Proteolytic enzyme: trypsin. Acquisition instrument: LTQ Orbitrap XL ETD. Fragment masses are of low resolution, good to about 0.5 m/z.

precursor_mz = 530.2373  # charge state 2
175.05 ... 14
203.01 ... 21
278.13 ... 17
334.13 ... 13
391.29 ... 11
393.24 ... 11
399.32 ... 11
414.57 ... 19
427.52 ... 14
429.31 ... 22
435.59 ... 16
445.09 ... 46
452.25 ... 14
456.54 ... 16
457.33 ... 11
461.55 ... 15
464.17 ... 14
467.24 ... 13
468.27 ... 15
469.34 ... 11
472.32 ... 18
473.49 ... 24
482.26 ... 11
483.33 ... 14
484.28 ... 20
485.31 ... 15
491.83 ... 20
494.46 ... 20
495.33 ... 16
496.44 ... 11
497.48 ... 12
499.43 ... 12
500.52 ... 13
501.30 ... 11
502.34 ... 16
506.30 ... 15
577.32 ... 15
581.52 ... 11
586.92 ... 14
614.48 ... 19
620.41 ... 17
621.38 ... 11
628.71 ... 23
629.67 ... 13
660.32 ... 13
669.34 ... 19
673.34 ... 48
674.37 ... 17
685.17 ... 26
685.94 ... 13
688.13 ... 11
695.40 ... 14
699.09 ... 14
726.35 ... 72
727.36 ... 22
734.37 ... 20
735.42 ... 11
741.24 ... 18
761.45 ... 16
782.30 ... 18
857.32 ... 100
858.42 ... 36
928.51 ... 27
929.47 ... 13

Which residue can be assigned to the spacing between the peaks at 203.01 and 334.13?
The gap is 131.12, which matches methionine (M), residue mass 131.04.

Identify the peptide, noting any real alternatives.
MAMGYLDMK - very strong, 99%

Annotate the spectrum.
{"y7": 857.32, "y6": 726.35, "y7 isotope": 858.42, "y8": 928.51, "y7++": 429.31, "y6 isotope": 727.36, "b2": 203.01, "y5": 669.34, "b7": 782.30, "y2": 278.13, "y4": 506.30, "a2": 175.05, "b3": 334.13, "y8 isotope": 929.47, "y3": 393.24}